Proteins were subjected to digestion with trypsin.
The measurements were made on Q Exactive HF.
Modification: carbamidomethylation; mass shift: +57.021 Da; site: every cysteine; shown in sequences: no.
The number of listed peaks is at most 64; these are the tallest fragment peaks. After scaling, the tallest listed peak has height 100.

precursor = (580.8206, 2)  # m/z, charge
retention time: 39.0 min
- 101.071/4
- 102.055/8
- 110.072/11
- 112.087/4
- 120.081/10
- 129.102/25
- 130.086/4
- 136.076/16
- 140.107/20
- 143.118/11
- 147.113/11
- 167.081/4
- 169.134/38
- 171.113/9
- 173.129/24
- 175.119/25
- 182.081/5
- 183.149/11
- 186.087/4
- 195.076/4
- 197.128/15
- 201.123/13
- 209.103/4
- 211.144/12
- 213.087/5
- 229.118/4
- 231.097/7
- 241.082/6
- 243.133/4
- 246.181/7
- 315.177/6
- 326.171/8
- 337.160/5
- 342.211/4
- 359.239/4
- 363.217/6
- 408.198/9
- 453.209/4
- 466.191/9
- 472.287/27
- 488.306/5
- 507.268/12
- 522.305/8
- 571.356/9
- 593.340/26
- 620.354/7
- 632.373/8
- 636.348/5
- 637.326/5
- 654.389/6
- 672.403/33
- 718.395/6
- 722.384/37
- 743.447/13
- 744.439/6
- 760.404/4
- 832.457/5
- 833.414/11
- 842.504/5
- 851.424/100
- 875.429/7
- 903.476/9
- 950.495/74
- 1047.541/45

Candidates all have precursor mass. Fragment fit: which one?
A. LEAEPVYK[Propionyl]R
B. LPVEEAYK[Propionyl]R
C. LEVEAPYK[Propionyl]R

B
b and y ion matches: 5 for A, 9 for B and 5 for C.

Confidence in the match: 90%
Labelled peaks:
- 102.055: immonium E
- 112.087: immonium R-NH3
- 136.076: immonium Y
- 169.134: int PV-CO
- 175.119: y1
- 183.149: a2
- 197.128: int PV
- 201.123: int VE-CO
- 211.144: b2
- 229.118: int VE
- 326.171: int PVE
- 342.211: y2-NH3
- 359.239: y2
- 522.305: y3
- 593.340: y4
- 722.384: y5
- 833.414: y6-H2O
- 851.424: y6
- 950.495: y7
- 1047.541: y8